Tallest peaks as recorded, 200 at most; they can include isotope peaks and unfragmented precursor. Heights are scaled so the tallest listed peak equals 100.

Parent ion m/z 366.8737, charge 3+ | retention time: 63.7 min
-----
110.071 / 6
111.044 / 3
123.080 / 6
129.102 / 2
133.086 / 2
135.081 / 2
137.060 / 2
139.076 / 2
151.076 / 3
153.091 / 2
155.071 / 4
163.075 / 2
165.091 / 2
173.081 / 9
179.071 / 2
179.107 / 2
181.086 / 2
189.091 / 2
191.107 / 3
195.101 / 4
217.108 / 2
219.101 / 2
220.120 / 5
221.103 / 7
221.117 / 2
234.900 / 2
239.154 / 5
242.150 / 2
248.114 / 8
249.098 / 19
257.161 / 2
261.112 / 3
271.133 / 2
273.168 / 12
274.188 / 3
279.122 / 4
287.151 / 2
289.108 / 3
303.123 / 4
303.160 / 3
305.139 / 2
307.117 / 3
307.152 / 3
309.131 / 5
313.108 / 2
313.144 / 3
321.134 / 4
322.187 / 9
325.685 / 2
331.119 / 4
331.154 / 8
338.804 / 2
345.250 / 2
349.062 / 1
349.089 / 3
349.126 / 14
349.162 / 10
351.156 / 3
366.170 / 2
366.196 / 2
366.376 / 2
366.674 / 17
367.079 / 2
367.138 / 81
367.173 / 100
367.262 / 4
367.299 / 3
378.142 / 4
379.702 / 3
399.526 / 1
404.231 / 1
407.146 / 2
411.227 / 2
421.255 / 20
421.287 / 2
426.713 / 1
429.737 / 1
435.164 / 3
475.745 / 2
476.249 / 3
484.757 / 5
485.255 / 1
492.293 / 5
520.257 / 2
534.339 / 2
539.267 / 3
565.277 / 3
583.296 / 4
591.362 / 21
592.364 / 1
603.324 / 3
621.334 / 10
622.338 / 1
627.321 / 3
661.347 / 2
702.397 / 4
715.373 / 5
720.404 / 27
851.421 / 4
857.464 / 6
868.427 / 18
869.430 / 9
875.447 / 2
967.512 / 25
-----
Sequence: LQHEGIFRV, probability 99%
PTMs: none | Formula: C50H79N15O13 | Share of listed intensity explained: 19% | Order not shown by the fragments: L1-Q2, R8-V9
Fragment ions:
  110.071 H immonium
  242.150 b2+
  257.161 y2-NH3+
  274.188 y2+
  404.231 y3-NH3+
  421.255 y3+
  484.757 y8-NH3++
  485.255 y8-NH3++ isotope
  534.339 y4+
  565.277 b5+
  591.362 y5+
  592.364 y5+ isotope
  702.397 y6-H2O+
  720.404 y6+
  857.464 y7+
  967.512 y8-H2O+

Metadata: The specimen is from Homo sapiens. Sample details: material: primary tumor tissue (colon); clinical group: colorectal adenocarcinoma; extract: HLA class I peptides (W6/32 immunoprecipitation). Was there a digestion step? No, the peptides were measured without protease treatment. The experiment used Orbitrap Ascend as its mass spectrometer.